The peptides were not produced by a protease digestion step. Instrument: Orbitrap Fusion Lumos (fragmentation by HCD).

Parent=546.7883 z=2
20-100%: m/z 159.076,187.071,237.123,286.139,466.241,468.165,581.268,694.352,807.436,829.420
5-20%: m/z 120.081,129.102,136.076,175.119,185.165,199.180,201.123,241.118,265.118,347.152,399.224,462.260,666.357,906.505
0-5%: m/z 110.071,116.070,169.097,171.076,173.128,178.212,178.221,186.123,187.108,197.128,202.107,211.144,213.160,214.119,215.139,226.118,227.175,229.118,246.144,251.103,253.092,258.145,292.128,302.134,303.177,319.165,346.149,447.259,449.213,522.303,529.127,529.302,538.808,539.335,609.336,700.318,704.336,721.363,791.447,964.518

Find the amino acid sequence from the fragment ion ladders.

The precursor, m/z 546.7883 with charge state 2+, has neutral mass 1091.562 Da.

Series: y; read from: C-terminus; start: water plus a proton (19.018):
y1 175.119: +156.101 = R
y2 303.177: +128.058 = Q
y3 466.241: +163.064 = Y
y4 581.268: +115.027 = D
y5 694.352: +113.084 = L/I
y6 807.436: +113.084 = L/I
y7 906.505: +99.069 = V
Last y ion to whole peptide (MH+): 186.06 = a gap that fits W, or A + D, or E + G (order open)

b fragments, read from the N-terminus, starting with one proton (1.007):
b ion 187.071: +186.064 = a gap that fits W, or A + D, or E + G (order open)
b ion 286.139: +99.068 = V
b ion 399.224: +113.085 = L/I

So far the sequence reads <gap 186.064>VLLDYQR, with masses in place of the unread parts. L stands for leucine or isoleucine, which have the same mass.

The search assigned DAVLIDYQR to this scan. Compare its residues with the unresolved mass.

186.064 = DA (calculated 186.064)
The peptide's calculated mass is 1091.561 Da.

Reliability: firm
Ions assigned:
y6+ 807.436
y5+ 694.352
y4+ 581.268
b3+ 286.139
b2+ 187.071
y3+ 466.241
a2+ 159.076
Imm-Y 136.076
y7+ 906.505
y1+ 175.119
b4+ 399.224
internal VL-CO 185.165
internal LI-CO 199.180
internal ID-CO 201.123
internal VL 213.160
a3+ 258.145
y2+ 303.177
internal ID 229.118
internal LI 227.175
y3-NH3+ 449.213
internal YQ 292.128